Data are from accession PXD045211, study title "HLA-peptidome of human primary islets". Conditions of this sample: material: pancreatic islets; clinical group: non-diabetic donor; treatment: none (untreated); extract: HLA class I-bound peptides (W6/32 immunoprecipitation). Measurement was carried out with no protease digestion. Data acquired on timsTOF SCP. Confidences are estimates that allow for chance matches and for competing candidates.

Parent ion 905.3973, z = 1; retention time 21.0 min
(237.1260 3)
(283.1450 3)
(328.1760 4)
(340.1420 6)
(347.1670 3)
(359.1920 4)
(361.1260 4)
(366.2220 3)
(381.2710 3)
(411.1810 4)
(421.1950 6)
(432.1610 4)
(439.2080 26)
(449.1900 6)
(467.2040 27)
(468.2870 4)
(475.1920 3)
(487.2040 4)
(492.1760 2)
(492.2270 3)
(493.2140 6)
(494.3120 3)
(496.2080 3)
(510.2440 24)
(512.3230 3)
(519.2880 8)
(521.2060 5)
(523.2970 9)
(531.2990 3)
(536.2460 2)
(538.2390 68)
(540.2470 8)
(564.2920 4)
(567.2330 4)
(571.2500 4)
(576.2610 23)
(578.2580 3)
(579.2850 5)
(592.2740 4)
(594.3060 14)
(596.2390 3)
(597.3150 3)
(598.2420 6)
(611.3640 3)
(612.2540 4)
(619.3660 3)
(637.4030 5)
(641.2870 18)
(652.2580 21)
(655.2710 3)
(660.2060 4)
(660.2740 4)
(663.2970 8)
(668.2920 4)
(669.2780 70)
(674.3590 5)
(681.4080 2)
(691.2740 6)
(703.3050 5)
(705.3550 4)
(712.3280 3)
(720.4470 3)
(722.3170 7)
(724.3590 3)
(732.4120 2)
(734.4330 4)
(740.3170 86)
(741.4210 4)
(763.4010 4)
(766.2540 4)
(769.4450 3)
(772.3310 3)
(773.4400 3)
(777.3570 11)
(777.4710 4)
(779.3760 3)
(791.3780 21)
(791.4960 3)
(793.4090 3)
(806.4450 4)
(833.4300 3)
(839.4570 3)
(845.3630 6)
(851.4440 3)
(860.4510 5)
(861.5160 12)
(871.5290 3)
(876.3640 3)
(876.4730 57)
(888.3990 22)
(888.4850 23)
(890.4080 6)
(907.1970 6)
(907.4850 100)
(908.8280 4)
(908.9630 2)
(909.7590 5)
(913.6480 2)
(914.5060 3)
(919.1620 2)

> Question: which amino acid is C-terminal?
The residue is phenylalanine (F).

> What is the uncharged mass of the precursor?
Multiplying (m/z − 1.00728) by 1 gives a neutral mass of 904.390 Da.

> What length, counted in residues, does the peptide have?
A total of 9 residues.

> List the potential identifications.
AGNSHAMAF [0.99]

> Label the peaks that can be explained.
740.3170 -> b8, 669.2780 -> b7, 538.2390 -> b6, 467.2040 -> b5, 439.2080 -> y4, 510.2440 -> a6, 576.2610 -> y5, 652.2580 -> b7-NH3, 641.2870 -> a7, 777.3570 -> y7, 663.2970 -> y6, 722.3170 -> b8-H2O, 340.1420 -> internal HAM, 421.1950 -> y4-H2O, 449.1900 -> b5-H2O, 521.2060 -> b6-NH3, 411.1810 -> internal HAMA, 237.1260 -> y2, 712.3280 -> a8

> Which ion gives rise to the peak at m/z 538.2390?
The m/z 538.2390 peak is b6, meaning the first 6 residues (AGNSHA), charge 1+.

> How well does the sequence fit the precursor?
Since the calculated m/z is 905.3934, the error works out to +4.3 ppm.